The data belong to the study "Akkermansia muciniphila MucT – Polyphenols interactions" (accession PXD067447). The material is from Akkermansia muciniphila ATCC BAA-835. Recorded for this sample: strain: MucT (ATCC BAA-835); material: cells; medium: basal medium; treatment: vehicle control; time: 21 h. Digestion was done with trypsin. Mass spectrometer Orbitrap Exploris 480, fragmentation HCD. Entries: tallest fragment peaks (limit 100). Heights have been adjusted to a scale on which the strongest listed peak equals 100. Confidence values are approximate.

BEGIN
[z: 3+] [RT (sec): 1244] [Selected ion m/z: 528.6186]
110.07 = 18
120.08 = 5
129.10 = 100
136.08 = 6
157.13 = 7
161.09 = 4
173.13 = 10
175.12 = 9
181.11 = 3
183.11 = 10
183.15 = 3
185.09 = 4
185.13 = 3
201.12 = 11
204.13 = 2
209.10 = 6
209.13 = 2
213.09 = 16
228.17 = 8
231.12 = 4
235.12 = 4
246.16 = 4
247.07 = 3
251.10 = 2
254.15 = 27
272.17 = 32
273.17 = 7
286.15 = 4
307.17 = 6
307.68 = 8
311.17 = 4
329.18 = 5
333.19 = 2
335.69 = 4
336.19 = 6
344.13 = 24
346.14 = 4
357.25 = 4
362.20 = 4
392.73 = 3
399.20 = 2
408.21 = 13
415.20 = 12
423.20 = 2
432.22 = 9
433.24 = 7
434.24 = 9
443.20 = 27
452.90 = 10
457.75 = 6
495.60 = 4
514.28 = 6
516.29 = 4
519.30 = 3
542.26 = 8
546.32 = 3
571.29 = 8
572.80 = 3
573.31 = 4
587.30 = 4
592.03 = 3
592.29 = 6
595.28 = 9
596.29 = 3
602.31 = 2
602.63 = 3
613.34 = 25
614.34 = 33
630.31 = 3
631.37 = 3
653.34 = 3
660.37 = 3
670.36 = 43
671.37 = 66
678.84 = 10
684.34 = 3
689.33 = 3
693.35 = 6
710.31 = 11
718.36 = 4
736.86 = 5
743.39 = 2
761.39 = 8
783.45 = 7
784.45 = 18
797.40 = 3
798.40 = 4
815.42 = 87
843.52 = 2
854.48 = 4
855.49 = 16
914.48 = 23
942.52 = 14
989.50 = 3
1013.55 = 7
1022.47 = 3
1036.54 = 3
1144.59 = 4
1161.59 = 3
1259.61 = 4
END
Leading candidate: VKPDMVVPFHTASR (99%)
PTMs: none; Formula: C71H114N20O19S; Calculated mass: 1582.8290 Da; Explained intensity: 37%; Backbone bonds with an ion: 12 of 13; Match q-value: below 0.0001; From protein: Aminotransferase (Amuc_1749, B2UML1); Residues: 357-370; Order not fixed by the main ion series: A12-S13
Annotation:
815.42 y7
670.36 b6
443.20 int. PDMV
344.13 int. PDM
914.48 y8
110.07 immonium H
408.21 y7++
678.84 y12++
452.90 y12+++
175.12 y1
434.24 y4
571.29 b5
228.17 b2
542.26 int. PDMVV
1013.55 b9
457.75 y8++
120.08 immonium F
573.31 y10++ 13C
1144.59 y10
718.36 y6
346.14 int. DMV
798.40 y7-NH3
286.15 b5++
495.60 y13+++
1259.61 y11
335.69 b6++
572.80 y10++
630.31 y11++
797.40 y7-H2O
399.20 y7-H2O++
333.19 y3
Looks chimeric with: LSALGPGGLNR, 2+, precursor 527.80. Ions: b2 201.12, y5 516.29, y6 613.34, y8 783.45, y9 854.48